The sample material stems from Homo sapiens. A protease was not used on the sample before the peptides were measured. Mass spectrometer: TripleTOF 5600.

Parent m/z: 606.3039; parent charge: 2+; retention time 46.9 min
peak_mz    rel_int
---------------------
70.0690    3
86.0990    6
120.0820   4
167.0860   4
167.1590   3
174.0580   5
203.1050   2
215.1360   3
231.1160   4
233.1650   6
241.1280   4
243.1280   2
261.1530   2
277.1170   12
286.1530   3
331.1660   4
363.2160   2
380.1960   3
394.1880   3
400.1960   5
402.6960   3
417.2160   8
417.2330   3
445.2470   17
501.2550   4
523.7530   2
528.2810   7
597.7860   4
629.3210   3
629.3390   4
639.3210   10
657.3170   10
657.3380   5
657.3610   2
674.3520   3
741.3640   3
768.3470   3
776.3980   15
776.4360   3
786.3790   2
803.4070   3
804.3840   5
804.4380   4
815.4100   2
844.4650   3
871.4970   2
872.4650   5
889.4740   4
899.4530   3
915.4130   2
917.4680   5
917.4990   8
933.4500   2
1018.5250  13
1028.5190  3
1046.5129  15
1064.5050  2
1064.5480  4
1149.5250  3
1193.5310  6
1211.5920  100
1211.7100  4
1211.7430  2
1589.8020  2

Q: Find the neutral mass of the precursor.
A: Mass (neutral) 1210.593 Da, computed as (m/z − 1.00728) × 2.

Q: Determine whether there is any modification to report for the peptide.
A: None.

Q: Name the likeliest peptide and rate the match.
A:
- RENKEFLEF (0.99)

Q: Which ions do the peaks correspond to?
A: 86.10 immonium L/I, 120.08 immonium F, 277.12 y2-H2O, 286.15 b2, 394.19 b6-NH3²⁺, 400.20 b3, 402.70 b6²⁺, 523.75 b8²⁺, 528.28 b4, 597.79 parent-NH3²⁺, 629.32 a5, 639.32 b5-H2O, 657.34 b5, 776.40 a6, 786.38 b6-H2O, 804.38 b6, 889.47 a7, 899.45 b7-H2O, 917.50 b7, 1018.53 a8, 1028.52 b8-H2O, 1046.51 b8, 1211.59 parent

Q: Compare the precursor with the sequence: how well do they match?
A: Calculated m/z 606.3064 implies an error of -4.1 ppm.

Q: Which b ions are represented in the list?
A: b2, b3, b4, b5, b6, b7 and b8.